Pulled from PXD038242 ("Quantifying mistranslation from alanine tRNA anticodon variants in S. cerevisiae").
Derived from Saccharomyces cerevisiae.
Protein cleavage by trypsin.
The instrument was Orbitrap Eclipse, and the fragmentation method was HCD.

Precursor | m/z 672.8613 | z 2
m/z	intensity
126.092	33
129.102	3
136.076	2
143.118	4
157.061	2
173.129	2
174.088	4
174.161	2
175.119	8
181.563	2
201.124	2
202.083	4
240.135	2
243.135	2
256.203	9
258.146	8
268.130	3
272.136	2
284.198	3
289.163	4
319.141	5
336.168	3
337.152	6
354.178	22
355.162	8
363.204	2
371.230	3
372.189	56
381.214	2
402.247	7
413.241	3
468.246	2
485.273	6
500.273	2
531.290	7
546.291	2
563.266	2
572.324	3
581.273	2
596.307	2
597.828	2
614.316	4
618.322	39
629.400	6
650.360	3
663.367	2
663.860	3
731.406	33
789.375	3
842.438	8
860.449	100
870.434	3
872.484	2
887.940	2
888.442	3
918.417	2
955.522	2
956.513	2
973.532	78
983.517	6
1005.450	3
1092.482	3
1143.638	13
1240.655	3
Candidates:
- NSK[Acetyl]IEISELNR (99%)
PTMs: acetylation on K3; Mass error: +2.6 ppm; Source protein: Keratin, type II cytoskeletal 1 (KRT1, P04264); Protein positions: 393-403
Marked peaks:
126.092,immonium K(ac)-NH3
143.118,immonium K(ac)
173.129,internal IS-CO
174.088,a2
175.119,y1
201.124,internal IS
202.083,b2
240.135,internal SK[Acetyl]-H2O
243.135,internal IE
256.203,internal K[Acetyl]I-CO
258.146,internal SK[Acetyl]
272.136,y2-NH3
284.198,internal K[Acetyl]I
289.163,y2
354.178,b3-H2O
355.162,b3-NH3
371.230,internal SK[Acetyl]I
372.189,b3
402.247,y3
413.241,internal K[Acetyl]IE
468.246,b4-NH3
485.273,b4
500.273,internal SK[Acetyl]IE
531.290,y4
572.324,y9^2
596.307,b5-H2O
614.316,b5
618.322,y5
663.860,parent-H2O^2
731.406,y6
842.438,y7-H2O
860.449,y7
955.522,y8-H2O
956.513,y8-NH3
973.532,y8
1143.638,y9